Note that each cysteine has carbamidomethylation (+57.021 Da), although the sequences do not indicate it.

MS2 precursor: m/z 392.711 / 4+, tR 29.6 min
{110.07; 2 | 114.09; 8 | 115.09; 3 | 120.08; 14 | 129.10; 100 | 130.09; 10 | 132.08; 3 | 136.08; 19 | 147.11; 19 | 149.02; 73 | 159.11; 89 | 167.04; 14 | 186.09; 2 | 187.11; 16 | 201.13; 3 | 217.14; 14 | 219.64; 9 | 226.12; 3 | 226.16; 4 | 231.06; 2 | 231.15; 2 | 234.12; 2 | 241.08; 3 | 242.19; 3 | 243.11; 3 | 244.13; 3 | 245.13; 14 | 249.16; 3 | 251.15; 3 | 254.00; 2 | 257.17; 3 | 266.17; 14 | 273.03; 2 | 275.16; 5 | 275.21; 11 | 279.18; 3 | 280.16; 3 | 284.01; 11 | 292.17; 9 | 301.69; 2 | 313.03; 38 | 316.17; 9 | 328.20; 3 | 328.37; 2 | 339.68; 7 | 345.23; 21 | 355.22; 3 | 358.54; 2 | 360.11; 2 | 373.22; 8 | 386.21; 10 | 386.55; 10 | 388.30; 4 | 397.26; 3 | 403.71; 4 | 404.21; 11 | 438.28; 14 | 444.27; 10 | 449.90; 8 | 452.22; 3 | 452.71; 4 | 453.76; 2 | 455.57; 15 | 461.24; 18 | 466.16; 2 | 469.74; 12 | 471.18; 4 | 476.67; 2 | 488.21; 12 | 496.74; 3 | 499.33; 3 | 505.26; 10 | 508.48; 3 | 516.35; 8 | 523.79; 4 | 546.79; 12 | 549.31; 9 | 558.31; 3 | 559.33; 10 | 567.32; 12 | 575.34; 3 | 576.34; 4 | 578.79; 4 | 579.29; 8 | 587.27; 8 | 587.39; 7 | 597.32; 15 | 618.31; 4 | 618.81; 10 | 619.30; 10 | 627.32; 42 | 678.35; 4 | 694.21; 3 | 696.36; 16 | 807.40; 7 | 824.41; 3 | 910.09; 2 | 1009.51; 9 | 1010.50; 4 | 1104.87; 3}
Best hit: SVKPFANQEEYKK (high, 99%)
Modifications: none
Elemental formula: C71H110N18O22
Calculated monoisotopic mass: 1566.8042 Da
Explained intensity: 53%
From protein: Peroxisomal carnitine O-octanoyltransferase (CROT, Q9UKG9)
Residues: 38-50
Order not shown by the fragments: S1-V2, N7-Q8
Peak annotations: 120.08: immonium F | 129.10: y1-H2O | 130.09: y1-NH3 | 136.08: immonium Y | 147.11: y1 | 159.11: a2 | 187.11: b2 | 219.64: y3++ | 275.16: y4-H2O++ | 275.21: y2 | 280.16: b5++ | 316.17: int PFA | 339.68: y5-H2O++ | 373.22: int KPF | 403.71: y6-H2O++ | 404.21: y6-NH3++ | 438.28: y3 | 444.27: int KPFA | 461.24: y11+++ | 469.74: y7++ | 496.74: y8-NH3++ | 505.26: y8++ | 549.31: y4-H2O | 559.33: b5 | 567.32: y4 | 578.79: y9++ | 618.31: y10-H2O++ | 618.81: y10-NH3++ | 627.32: y10++ | 678.35: y5-H2O | 696.36: y5 | 807.40: y6-NH3 | 1009.51: y8

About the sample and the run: Sampled organism(s): Homo sapiens. Method used for fragmentation: HCD.